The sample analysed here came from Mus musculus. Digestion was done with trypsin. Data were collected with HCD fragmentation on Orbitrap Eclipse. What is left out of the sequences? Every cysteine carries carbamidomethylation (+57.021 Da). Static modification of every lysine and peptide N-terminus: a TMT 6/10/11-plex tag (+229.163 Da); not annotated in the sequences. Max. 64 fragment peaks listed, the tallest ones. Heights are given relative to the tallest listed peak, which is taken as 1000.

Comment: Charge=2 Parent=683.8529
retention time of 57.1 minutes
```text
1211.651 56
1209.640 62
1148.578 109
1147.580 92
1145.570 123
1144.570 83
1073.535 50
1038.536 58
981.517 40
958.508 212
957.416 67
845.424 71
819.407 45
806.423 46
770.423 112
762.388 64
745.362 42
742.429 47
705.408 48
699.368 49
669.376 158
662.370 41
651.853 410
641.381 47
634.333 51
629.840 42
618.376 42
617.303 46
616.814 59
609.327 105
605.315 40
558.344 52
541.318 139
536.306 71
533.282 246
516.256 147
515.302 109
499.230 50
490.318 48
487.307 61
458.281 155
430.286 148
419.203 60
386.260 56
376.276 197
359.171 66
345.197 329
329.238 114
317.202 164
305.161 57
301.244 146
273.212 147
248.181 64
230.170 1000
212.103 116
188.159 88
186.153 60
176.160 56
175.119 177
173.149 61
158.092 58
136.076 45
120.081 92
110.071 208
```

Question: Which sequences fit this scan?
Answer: DLM(+15.99)QTPNFR (99%)

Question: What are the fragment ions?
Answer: 120.081 = imm. F, 158.092 = y1-NH3, 175.119 = y1, 230.170 = intact tag, 305.161 = y2-NH3, 317.202 = a1, 345.197 = b1, 359.171 = int. PNF, 419.203 = y3-NH3, 430.286 = a2, 458.281 = b2, 516.256 = y4-NH3, 533.282 = y4, 541.318 = b3-CH4SO, 605.315 = b3, 617.303 = y5-NH3, 634.333 = y5, 651.853 = prec-CH4SO 2+, 669.376 = b4-CH4SO, 745.362 = y6-NH3, 762.388 = y6, 770.423 = b5-CH4SO, 845.424 = y7-CH4SO, 958.508 = y8-CH4SO
Looks chimeric with: VGEFSGANK/2 at m/z 683.89, with 376.276 = y1, 386.260 = b2, 490.318 = y2, 515.302 = b3, 618.376 = y4, 662.370 = b4, 705.408 = y5, 806.423 = b6, 981.517 = y7, 1038.536 = y8